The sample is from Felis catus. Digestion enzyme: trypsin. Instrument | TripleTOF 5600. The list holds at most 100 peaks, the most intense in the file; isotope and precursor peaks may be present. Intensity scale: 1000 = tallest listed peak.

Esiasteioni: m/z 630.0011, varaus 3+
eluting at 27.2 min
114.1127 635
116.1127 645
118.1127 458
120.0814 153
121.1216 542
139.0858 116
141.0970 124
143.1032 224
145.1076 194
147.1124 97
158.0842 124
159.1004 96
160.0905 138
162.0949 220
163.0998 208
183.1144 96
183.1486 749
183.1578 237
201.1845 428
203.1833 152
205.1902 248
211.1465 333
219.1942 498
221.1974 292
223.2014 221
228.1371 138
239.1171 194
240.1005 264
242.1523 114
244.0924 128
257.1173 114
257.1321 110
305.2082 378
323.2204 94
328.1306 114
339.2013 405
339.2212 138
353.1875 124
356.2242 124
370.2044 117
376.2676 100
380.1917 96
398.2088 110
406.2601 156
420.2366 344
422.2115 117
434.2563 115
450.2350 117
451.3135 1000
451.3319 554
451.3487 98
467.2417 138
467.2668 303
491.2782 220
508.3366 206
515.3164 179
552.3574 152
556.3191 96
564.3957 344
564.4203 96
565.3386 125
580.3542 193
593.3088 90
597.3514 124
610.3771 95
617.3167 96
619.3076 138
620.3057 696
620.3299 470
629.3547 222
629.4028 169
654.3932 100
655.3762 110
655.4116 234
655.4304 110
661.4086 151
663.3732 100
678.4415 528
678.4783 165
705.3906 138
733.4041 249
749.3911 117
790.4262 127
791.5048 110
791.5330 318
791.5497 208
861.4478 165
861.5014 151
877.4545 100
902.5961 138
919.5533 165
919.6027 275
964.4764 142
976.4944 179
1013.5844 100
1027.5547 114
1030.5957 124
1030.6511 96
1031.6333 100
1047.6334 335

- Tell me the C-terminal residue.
  Lysine, written K.

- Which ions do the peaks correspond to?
  451.31 (y1); 508.34 (y2); 655.41 (y3); 1027.55 (y6); 420.24 (b1); 491.28 (b2); 620.33 (b3); 733.40 (b4); 861.45 (b5); 976.49 (b6); 114.11 (reporter); 116.11 (reporter); 118.11 (reporter); 121.12 (reporter)

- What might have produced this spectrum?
  (+304.21)-DAELQDQEFGK(+304.21)
Conf.: 0.99
Alternative assignments: none found

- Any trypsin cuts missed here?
  The peptide contains none.